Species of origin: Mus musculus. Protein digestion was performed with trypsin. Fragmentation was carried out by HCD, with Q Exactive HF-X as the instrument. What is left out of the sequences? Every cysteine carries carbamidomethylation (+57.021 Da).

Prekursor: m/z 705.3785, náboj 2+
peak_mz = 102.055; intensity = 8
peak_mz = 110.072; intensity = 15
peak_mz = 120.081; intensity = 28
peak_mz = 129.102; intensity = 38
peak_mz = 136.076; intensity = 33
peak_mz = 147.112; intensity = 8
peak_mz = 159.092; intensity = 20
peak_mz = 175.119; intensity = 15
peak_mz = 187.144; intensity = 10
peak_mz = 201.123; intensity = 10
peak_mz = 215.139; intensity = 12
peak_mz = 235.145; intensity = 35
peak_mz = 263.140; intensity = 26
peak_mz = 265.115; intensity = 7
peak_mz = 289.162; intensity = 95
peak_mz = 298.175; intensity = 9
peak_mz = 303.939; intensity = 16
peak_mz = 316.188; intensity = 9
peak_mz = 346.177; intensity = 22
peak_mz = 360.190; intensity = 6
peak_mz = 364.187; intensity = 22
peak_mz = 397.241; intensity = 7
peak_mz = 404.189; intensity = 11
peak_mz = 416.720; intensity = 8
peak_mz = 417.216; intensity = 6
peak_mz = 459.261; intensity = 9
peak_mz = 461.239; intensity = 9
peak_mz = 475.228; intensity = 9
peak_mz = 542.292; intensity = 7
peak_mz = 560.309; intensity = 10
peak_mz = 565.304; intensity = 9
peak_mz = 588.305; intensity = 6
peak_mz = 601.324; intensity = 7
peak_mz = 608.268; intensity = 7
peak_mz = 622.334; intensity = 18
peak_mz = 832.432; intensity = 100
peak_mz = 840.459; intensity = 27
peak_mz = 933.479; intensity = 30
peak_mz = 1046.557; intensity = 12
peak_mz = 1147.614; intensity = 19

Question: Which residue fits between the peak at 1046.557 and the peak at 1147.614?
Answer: The residue matching the gap of 101.057 is threonine (T), residue mass 101.048.

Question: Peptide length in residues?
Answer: Its length is 12 residues.

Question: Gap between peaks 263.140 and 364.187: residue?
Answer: The gap amounts to 101.047; the matching residue is threonine (T) at residue mass 101.048.

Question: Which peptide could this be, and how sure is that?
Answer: VYTLTPFLAN[+0.9840]NR
Est. probability: 95%
Runners-up: none close

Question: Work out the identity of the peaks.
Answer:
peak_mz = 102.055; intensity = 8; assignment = unknown
peak_mz = 110.072; intensity = 15; assignment = unknown
peak_mz = 120.081; intensity = 28; assignment = imm. F
peak_mz = 129.102; intensity = 38; assignment = unknown
peak_mz = 136.076; intensity = 33; assignment = imm. Y
peak_mz = 147.112; intensity = 8; assignment = unknown
peak_mz = 159.092; intensity = 20; assignment = unknown
peak_mz = 175.119; intensity = 15; assignment = y1
peak_mz = 187.144; intensity = 10; assignment = internal TL-CO
peak_mz = 201.123; intensity = 10; assignment = unknown
peak_mz = 215.139; intensity = 12; assignment = internal TL
peak_mz = 235.145; intensity = 35; assignment = a2
peak_mz = 263.140; intensity = 26; assignment = b2
peak_mz = 265.115; intensity = 7; assignment = unknown
peak_mz = 289.162; intensity = 95; assignment = y2
peak_mz = 298.175; intensity = 9; assignment = internal TLT-H2O
peak_mz = 303.939; intensity = 16; assignment = unknown
peak_mz = 316.188; intensity = 9; assignment = internal TLT
peak_mz = 346.177; intensity = 22; assignment = b3-H2O
peak_mz = 360.190; intensity = 6; assignment = unknown
peak_mz = 364.187; intensity = 22; assignment = b3
peak_mz = 397.241; intensity = 7; assignment = unknown
peak_mz = 404.189; intensity = 11; assignment = y3
peak_mz = 416.720; intensity = 8; assignment = y7 2+
peak_mz = 417.216; intensity = 6; assignment = unknown
peak_mz = 459.261; intensity = 9; assignment = b4-H2O
peak_mz = 461.239; intensity = 9; assignment = unknown
peak_mz = 475.228; intensity = 9; assignment = y4
peak_mz = 542.292; intensity = 7; assignment = unknown
peak_mz = 560.309; intensity = 10; assignment = b5-H2O
peak_mz = 565.304; intensity = 9; assignment = y10-H2O 2+
peak_mz = 588.305; intensity = 6; assignment = y5
peak_mz = 601.324; intensity = 7; assignment = unknown
peak_mz = 608.268; intensity = 7; assignment = unknown
peak_mz = 622.334; intensity = 18; assignment = unknown
peak_mz = 832.432; intensity = 100; assignment = y7
peak_mz = 840.459; intensity = 27; assignment = unknown
peak_mz = 933.479; intensity = 30; assignment = y8
peak_mz = 1046.557; intensity = 12; assignment = y9
peak_mz = 1147.614; intensity = 19; assignment = y10

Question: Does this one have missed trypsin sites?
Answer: Count: 0.